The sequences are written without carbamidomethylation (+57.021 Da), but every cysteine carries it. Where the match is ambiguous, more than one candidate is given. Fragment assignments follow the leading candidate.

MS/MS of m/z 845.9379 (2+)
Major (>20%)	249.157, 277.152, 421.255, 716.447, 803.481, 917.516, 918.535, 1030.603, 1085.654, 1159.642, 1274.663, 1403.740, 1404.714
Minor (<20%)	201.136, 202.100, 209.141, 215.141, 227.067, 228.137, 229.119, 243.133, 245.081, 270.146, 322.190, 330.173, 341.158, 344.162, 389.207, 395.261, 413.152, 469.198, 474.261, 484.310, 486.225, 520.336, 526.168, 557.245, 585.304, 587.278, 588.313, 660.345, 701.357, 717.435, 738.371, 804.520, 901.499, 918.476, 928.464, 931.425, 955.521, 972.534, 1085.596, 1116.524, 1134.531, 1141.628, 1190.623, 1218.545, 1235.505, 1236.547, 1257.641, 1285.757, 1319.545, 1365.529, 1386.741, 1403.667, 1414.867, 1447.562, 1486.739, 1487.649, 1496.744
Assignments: 322.190: y2 | 421.255: y3 | 716.447: y6 | 803.481: y7 | 917.516: y8 | 1030.603: y9 | 1159.642: y10 | 1274.663: y11 | 1403.740: y12 | 1141.628: y10-H2O | 1257.641: y11-NH3 | 270.146: b3-H2O | 215.141: EL-CO internal | 229.119: VE internal | 243.133: EL internal
Candidate: TSVEDELNSPVVVFR
P(correct): 99%
Modifications: none | Molecular formula: C74H119N19O26 | Theoretical neutral mass: 1689.8574 Da | Explained intensity: 51% | Backbone bonds with an ion: 9 of 14 | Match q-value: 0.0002 | Precursor neutral mass: 1689.861 Da

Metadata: The sample was taken from Oncorhynchus mykiss. The sample was digested using trypsin. What were the spectra measured on? TripleTOF 5600.